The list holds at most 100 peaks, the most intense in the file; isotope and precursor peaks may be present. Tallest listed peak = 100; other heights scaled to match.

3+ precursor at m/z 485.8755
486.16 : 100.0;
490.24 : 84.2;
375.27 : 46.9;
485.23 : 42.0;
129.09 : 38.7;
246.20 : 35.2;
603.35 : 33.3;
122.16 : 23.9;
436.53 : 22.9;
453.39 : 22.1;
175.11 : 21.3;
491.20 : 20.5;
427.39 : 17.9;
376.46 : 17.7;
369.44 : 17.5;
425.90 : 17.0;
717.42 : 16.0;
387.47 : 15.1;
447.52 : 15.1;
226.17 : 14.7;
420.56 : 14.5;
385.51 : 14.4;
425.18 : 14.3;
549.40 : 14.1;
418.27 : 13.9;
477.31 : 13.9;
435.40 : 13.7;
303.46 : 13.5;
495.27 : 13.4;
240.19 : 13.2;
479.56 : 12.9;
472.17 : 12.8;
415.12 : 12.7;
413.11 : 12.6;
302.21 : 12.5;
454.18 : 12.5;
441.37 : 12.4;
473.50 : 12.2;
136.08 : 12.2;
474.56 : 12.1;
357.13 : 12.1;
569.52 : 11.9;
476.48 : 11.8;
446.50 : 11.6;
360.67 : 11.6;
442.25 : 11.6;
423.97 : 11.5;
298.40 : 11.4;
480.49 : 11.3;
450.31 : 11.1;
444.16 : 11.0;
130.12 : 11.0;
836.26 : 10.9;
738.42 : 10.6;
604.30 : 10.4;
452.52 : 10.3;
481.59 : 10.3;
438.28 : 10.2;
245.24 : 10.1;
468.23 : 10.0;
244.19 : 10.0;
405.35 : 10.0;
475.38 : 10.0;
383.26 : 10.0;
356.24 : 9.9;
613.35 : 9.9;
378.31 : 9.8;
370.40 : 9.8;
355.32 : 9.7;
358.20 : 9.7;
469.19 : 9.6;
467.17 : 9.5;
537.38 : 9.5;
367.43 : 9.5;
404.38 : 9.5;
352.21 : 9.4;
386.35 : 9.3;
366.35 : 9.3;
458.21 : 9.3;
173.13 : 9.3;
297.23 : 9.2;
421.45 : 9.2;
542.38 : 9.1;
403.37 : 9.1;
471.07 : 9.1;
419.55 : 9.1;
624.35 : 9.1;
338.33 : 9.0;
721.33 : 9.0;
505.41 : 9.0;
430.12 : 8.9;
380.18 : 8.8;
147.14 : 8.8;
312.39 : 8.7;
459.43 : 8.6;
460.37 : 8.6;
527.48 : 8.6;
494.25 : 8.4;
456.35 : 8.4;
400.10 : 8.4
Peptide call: QKGS[+79.9663]EENLDEAR, firm
Modifications: phosphorylation on S4
Formula: C54H91N18O27P
Calculated mass: 1454.6039 Da
Precursor mass error: +0.6 ppm
Backbone bonds with an ion: 8 of 11
Source protein: Alpha-adducin (ADD1, P35611)
Location: 583-594
Residues whose order the peaks leave open: Q1-K2, G3-E5
Peaks accounted for: 129.09 -> b2^2+; 175.11 -> y1; 240.19 -> b2-NH3; 246.20 -> y2; 375.27 -> y3; 378.31 -> b7-H3PO4^2+; 383.26 -> b4-H3PO4; 423.97 -> y7^2+; 427.39 -> b7^2+; 490.24 -> y4; 491.20 -> y4 M+1; 603.35 -> y5; 604.30 -> y5 M+1; 717.42 -> y6

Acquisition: This one is from Homo sapiens. Sample conditions: material: formalin-fixed paraffin-embedded brain tissue; clinical group: normal brain. Note that the instrument was Orbitrap Fusion Lumos. MS2 resolution: low (0.5 m/z tolerance).